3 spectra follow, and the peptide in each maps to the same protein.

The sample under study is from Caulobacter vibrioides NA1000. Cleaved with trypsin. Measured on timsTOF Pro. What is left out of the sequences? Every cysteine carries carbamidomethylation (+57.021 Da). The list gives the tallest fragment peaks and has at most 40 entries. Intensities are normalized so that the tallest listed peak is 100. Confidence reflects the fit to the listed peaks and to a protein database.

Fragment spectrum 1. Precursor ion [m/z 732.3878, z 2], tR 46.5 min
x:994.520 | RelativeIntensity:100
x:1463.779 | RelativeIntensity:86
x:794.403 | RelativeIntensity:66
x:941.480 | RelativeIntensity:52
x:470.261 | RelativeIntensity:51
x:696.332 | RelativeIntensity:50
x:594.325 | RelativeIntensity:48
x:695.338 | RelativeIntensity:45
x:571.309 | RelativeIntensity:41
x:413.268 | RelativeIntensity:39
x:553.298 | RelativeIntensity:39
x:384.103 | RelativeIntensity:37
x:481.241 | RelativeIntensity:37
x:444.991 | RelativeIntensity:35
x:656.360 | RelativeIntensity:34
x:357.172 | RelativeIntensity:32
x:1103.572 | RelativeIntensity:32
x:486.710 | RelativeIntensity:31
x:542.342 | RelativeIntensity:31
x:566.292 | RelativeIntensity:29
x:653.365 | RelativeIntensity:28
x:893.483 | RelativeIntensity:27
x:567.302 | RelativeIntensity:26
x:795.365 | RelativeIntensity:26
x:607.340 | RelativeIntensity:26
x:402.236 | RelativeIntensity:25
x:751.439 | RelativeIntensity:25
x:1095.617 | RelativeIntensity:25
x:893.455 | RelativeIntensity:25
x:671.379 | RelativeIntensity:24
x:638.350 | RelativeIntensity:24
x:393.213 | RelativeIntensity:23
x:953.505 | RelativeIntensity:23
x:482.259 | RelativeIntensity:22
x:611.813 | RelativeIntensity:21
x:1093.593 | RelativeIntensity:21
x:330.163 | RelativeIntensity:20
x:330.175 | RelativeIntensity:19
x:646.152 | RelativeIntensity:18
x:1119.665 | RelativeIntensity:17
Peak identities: y4 at 566.292, y5 at 695.338, y6 at 794.403, y7 at 893.483, y8 at 994.520, y9 at 1093.593, y10++ at 611.813, b5 at 470.261, b6 at 571.309, b6-H2O at 553.298, b8-H2O at 751.439, parent at 1463.779
Possible peptides:
1) LGAEVTVVEYLDR (confidence 99%)

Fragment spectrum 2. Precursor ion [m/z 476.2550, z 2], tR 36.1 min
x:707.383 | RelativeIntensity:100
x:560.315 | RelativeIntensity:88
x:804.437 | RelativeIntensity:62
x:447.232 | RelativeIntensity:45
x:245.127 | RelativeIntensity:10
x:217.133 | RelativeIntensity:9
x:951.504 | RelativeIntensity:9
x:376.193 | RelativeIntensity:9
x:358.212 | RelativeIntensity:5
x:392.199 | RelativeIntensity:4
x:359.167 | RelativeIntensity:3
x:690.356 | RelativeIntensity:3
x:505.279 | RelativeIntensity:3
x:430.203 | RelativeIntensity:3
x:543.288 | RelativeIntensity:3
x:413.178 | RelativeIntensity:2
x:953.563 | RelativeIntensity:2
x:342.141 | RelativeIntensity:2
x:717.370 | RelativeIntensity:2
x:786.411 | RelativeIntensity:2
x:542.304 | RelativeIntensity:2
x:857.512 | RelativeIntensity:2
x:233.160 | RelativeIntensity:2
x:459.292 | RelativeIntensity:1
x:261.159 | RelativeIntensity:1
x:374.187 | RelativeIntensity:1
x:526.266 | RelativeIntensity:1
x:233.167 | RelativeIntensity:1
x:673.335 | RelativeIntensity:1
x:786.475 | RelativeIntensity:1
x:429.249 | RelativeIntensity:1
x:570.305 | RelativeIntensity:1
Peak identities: y3 at 376.193, y4 at 447.232, y5 at 560.315, y6 at 707.383, y7 at 804.437, b2 at 245.127, b3 at 392.199, b4 at 505.279, b6 at 690.356, y3-NH3 at 359.167, y4-NH3 at 430.203, y5-H2O at 542.304, y5-NH3 at 543.288, b3-H2O at 374.187, b6-NH3 at 673.335, a2 at 217.133, parent at 951.504, internal-FL-CO at 233.167, internal-FL at 261.159, internal-PFL at 358.212, internal-PFLA at 429.249
Possible peptides:
1) FPFLANSR (confidence 99%)

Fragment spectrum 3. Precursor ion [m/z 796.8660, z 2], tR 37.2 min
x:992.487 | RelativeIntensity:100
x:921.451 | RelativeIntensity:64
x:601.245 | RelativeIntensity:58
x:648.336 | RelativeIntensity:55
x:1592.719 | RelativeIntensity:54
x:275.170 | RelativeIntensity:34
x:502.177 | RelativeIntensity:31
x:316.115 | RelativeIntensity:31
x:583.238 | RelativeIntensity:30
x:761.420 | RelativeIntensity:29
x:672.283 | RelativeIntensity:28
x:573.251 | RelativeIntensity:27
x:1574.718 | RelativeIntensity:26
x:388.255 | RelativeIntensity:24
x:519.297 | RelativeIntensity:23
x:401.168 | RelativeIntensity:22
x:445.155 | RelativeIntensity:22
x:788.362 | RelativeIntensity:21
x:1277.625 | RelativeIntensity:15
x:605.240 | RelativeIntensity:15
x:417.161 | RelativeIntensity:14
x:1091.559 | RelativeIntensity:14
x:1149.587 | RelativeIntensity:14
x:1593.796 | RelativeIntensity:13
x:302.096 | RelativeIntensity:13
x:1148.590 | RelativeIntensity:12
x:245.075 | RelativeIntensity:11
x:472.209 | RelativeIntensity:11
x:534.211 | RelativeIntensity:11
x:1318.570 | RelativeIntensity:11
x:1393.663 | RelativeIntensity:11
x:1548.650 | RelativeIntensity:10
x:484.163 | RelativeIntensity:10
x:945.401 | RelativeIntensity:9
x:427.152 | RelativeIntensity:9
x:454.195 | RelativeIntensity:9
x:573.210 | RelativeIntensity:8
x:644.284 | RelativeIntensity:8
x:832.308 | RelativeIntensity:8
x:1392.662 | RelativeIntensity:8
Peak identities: y3 at 275.170, y4 at 388.255, y5 at 519.297, y6 at 648.336, y7 at 761.420, y8 at 921.451, y9 at 992.487, y10 at 1091.559, y11 at 1148.590, y12 at 1277.625, y13 at 1392.662, b3 at 316.115, b4 at 445.155, b5 at 502.177, b6 at 601.245, b7 at 672.283, b8 at 832.308, b9 at 945.401, b12 at 1318.570, b4-H2O at 427.152, b5-H2O at 484.163, b6-H2O at 583.238, a4 at 417.161, a6 at 573.251, a7 at 644.284, parent-NH3++ at 788.362, parent at 1592.719, internal-ED at 245.075, internal-DEG at 302.096, internal-DEGV at 401.168, y11 M+1 at 1149.587, y13 M+1 at 1393.663
Possible peptides:
1) AEDEGVACIEMIAGK (confidence 99%)

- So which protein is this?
  Dihydrolipoyl dehydrogenase (CCNA_00346, A0A0H3C3C8).

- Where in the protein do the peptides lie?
  LGAEVTVVEYLDR (196-208), AEDEGVACIEMIAGK (324-338), FPFLANSR (379-386).

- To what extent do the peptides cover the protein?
  8% of the protein: 36 of 466 residues.